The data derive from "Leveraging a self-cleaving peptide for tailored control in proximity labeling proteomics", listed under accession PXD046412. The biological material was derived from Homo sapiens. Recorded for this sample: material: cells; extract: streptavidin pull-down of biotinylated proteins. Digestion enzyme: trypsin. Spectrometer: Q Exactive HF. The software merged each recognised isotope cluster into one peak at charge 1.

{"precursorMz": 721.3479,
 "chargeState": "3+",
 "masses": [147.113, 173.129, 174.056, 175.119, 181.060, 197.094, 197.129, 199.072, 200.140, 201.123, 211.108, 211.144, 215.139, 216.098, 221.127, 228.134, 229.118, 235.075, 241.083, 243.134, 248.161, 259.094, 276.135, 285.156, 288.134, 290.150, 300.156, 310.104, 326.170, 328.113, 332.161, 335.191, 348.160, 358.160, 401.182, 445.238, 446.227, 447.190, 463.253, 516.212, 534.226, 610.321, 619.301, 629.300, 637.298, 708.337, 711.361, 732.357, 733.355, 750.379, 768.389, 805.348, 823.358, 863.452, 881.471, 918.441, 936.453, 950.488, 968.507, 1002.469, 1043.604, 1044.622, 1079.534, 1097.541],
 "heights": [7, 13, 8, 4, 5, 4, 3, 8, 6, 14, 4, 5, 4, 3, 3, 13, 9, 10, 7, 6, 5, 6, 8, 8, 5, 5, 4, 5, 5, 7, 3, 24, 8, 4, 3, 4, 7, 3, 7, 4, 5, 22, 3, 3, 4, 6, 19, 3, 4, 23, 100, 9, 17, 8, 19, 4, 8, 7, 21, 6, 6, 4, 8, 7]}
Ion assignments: 768.389 y7; 335.191 y3; 750.379 y7-H2O; 610.321 y5; 968.507 y9; 881.471 y8; 711.361 y6; 823.358 b7; 201.123 SL internal; 173.129 SL-CO internal; 235.075 SM(+15.99) internal; 229.118 DL internal; 805.348 b7-H2O; 276.135 FQ internal; 863.452 y8-H2O; 1079.534 y10-H2O; 936.453 b8; 348.160 SM(+15.99)L internal; 1097.541 y10; 446.227 y4-NH3; 463.253 y4; 147.113 y1; 950.488 y9-H2O; 241.083 EE-H2O internal; 259.094 EE internal; 708.337 b6; 243.134 LE internal; 290.150 b2; 248.161 y2; 445.238 y4-H2O; 215.139 LE-CO internal; 358.160 DLE internal; 300.156 LAD internal; 637.298 b5; 918.441 b8-H2O; 447.190 M(+15.99)LAD internal; 619.301 b5-H2O; 332.161 M(+15.99)LA internal; 216.098 QS internal
Top hit: VW(+3.99)SM(+15.99)LADLEESLGTFQSTK, 90%
Chemical formula: C94H148N22O34S
Explained intensity: 77%
Bonds covered: 15 of 18
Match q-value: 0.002
Organism: Homo sapiens
Measured neutral mass: 2161.022 Da
Residues the ladder does not order: V1-W2, S3-L5